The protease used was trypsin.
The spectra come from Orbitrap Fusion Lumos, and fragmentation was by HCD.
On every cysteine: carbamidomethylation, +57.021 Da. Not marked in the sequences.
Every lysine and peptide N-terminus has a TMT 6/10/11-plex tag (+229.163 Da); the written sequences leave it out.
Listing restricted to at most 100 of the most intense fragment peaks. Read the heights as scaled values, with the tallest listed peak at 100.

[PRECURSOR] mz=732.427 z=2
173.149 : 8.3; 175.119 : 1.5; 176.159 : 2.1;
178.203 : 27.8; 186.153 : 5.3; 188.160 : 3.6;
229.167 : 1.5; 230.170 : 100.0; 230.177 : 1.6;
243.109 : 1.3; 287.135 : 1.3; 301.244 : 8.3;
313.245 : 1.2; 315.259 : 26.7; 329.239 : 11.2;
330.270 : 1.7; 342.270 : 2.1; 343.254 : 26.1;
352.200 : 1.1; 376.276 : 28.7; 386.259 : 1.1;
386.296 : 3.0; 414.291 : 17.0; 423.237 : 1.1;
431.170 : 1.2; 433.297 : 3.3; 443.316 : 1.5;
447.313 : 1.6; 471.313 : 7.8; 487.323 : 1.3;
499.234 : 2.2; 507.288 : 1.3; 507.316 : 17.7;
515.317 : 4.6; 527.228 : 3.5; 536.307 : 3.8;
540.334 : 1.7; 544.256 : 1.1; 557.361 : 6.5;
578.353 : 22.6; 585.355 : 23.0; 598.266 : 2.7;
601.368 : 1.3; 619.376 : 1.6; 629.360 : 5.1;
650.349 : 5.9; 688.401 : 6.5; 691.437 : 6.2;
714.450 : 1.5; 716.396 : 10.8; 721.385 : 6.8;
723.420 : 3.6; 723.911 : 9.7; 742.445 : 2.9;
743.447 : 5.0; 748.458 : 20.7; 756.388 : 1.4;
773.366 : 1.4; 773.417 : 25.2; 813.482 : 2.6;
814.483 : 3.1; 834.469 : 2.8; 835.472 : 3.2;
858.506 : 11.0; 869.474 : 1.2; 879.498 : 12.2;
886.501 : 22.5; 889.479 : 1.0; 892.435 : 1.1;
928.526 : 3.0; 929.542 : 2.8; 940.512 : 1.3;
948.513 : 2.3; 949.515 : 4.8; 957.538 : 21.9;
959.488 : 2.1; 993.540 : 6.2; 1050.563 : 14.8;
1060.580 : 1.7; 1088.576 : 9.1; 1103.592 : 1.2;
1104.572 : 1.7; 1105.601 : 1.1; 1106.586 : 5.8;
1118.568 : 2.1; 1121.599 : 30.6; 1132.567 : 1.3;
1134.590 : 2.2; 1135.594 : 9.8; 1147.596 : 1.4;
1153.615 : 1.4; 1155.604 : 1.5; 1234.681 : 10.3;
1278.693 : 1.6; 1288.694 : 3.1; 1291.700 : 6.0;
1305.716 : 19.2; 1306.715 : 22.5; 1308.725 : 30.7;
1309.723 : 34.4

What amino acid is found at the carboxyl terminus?
Lysine [K].

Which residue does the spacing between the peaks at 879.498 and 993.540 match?
That is a gap of 114.042, so it matches asparagine (N) (residue mass 114.043).

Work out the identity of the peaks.
* 376.276 = y1
* 507.316 = y2
* 578.353 = y3
* 691.437 = y4
* 748.458 = y5
* 879.498 = y6
* 993.540 = y7
* 1050.563 = y8
* 1121.599 = y9
* 343.254 = b1
* 414.291 = b2
* 471.313 = b3
* 585.355 = b4
* 716.396 = b5
* 773.417 = b6
* 886.501 = b7
* 957.538 = b8
* 1088.576 = b9
* 1104.572 = y9-NH3
* 756.388 = b6-NH3
* 869.474 = b7-NH3
* 940.512 = b8-NH3
* 315.259 = a1
* 386.296 = a2
* 443.316 = a3
* 557.361 = a4
* 688.401 = a5
* 858.506 = a7
* 929.542 = a8
* 1060.580 = a9
* 723.420 = parent-H2O++
* 723.911 = parent-NH3++
* 243.109 = int(AGN)
* 230.170 = whole tag

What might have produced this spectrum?
IAGNMGLAMK - secure, 99%
Probable co-eluting peptide: VWNLANCK (2+), giving b2 515.317, y2 536.307, b3 629.360, y3 650.349, y4 721.385, b4 742.445, b5 813.482, y5 834.469, y6 948.513, y7 1134.590